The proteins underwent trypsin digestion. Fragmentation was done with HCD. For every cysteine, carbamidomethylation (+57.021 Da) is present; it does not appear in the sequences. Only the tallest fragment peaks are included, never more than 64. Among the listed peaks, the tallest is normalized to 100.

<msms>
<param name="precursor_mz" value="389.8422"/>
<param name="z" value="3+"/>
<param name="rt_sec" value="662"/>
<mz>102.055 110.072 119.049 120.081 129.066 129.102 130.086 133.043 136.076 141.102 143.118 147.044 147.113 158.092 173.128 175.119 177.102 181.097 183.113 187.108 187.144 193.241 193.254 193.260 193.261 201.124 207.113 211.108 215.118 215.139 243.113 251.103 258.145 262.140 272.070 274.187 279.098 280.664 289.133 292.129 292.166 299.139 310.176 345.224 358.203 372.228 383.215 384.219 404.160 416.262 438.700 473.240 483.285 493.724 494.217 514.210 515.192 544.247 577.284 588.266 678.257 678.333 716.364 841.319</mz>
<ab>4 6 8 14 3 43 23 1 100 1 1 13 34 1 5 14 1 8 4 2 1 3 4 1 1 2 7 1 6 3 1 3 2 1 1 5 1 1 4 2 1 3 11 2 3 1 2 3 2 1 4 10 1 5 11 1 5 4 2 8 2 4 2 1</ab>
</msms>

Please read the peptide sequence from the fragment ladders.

A precursor at m/z 389.8422 with charge 3+ means a neutral mass of 1166.505 Da.

Reading from the C-terminal end, the y series starts at water plus a proton (19.018):
y1 147.113: +128.095 = K
y2 310.176: +163.063 = Y
y3 473.240: +163.064 = Y
y4 588.266: +115.026 = maybe D
y5 716.364: +128.098 = K
Subtracting the last y ion from MH+: 451.15 = a gap that this step does not resolve

Sequence with mass gaps: [451.15 Da]K[115.026 Da]YYK.

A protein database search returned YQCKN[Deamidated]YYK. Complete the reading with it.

YQC[Carbamidomethyl] accounts for the 451.15 gap (calc. 451.153).
N[Deamidated] accounts for the 115.026 gap (calc. 115.027).
Peptide mass: 1166.507 Da (calculated).

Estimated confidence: 98%
Peak identities: [(129.102, "y1-18"), (130.086, "y1-17"), (133.043, "Imm-C(cam)"), (136.076, "Imm-Y"), (147.113, "y1"), (251.103, "internal-N[Deamidated]Y-28"), (279.098, "internal-N[Deamidated]Y"), (289.133, "internal-CK"), (292.129, "b2"), (292.166, "y2-18"), (310.176, "y2"), (404.160, "internal-CKN[Deamidated]"), (438.700, "y6^2"), (473.240, "y3"), (494.217, "y7-17^2"), (588.266, "y4"), (678.257, "b5-17"), (716.364, "y5"), (841.319, "b6-17")]